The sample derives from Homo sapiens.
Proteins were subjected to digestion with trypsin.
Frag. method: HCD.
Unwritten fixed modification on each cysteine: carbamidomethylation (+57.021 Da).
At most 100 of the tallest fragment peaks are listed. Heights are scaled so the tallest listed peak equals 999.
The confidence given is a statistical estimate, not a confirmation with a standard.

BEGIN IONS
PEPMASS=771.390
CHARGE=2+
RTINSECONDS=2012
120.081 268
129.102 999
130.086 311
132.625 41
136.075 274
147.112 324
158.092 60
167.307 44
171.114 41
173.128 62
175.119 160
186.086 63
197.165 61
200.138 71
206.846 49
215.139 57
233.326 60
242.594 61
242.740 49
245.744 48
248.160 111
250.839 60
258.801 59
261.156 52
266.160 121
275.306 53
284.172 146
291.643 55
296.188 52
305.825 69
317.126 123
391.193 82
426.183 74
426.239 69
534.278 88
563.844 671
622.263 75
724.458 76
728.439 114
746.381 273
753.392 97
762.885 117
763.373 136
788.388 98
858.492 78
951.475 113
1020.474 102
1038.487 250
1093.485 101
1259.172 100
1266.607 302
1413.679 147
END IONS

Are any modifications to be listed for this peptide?
Modifications to report: none.

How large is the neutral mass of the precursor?
1540.765 Da [(m/z − 1.00728) × 2].

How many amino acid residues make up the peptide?
It has 12 residues.

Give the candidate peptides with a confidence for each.
* KFDLSYNLNYHK (prob. 99%)

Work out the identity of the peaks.
Imm-F = 120.08; y1-H2O = 129.10; y1-NH3 = 130.09; Imm-Y = 136.08; y1 = 147.11; y2-H2O = 266.16; y2 = 284.17; b3 = 391.19; precursor-NH3 2+ = 762.89; y7 = 951.48; y8-H2O = 1020.47; y8 = 1038.49; y10 = 1266.61; y11 = 1413.68

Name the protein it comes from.
Mitofusin-1 (MFN1, Q8IWA4), residues 500 to 511.